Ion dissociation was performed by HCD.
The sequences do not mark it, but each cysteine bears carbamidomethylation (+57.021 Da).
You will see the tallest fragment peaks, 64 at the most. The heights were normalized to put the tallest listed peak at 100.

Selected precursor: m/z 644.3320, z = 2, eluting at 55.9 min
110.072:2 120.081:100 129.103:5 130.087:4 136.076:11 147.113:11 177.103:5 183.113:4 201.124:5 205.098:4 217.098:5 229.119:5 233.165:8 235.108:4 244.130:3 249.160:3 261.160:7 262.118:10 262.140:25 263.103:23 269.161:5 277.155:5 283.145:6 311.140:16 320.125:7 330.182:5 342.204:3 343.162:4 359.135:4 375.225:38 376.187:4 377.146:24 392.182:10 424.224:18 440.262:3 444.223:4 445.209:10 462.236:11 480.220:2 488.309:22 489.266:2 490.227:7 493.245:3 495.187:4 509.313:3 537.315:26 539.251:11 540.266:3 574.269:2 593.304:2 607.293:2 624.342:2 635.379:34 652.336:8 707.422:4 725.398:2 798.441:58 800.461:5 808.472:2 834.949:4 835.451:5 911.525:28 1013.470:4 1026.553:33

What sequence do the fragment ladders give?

The neutral mass of the precursor (m/z 644.3320, 2+) is 1286.649 Da.

y ions: C-terminus first, starting mass water plus a proton (19.018):
y1 147.113: +128.095 = K
y2 262.140: +115.027 = D
y3 375.225: +113.085 = L/I
y4 488.309: +113.084 = L/I
y5 635.379: +147.070 = F
y6 798.441: +163.062 = Y
y7 911.525: +113.084 = L/I
y8 1026.553: +115.028 = D
Spacing between the final y ion and MH+: 261.10 = a gap that could be F + N

b ladder, starting at 1.007 for a proton, read from the N-terminus:
b ion 262.118: +261.111 = a gap that could be F + N
b ion 377.146: +115.028 = D
b ion 490.227: +113.081 = L/I

That gives [261.111]DLYFLLDK; these steps do not settle the rest. L is written for L/I.

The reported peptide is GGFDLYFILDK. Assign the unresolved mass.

261.111 Da is GGF, whose residues add up to 261.111.
The whole peptide comes to 1286.655 Da, against 1286.649 measured.

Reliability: secure, 99%
Peak assignments: 120.081 -> immonium F; 129.103 -> y1-H2O; 130.087 -> y1-NH3; 136.076 -> immonium Y; 147.113 -> y1; 177.103 -> internal-GF-CO; 201.124 -> internal-DL-CO; 205.098 -> internal-GF; 229.119 -> internal-DL; 233.165 -> internal-FI-CO; 235.108 -> internal-FD-CO; 244.130 -> y2-H2O; 249.160 -> internal-LY-CO; 261.160 -> internal-FI; 262.118 -> b3; 262.140 -> y2; 263.103 -> internal-FD; 277.155 -> internal-LY; 283.145 -> internal-YF-CO; 311.140 -> internal-YF; 320.125 -> internal-GFD; 342.204 -> internal-ILD; 359.135 -> b4-H2O; 375.225 -> y3; 376.187 -> internal-FDL; 377.146 -> b4; 392.182 -> internal-DLY; 424.224 -> internal-LYF; 462.236 -> a5; 488.309 -> y4; 490.227 -> b5; 539.251 -> internal-FDLY; 635.379 -> y5; 798.441 -> y6; 911.525 -> y7; 1026.553 -> y8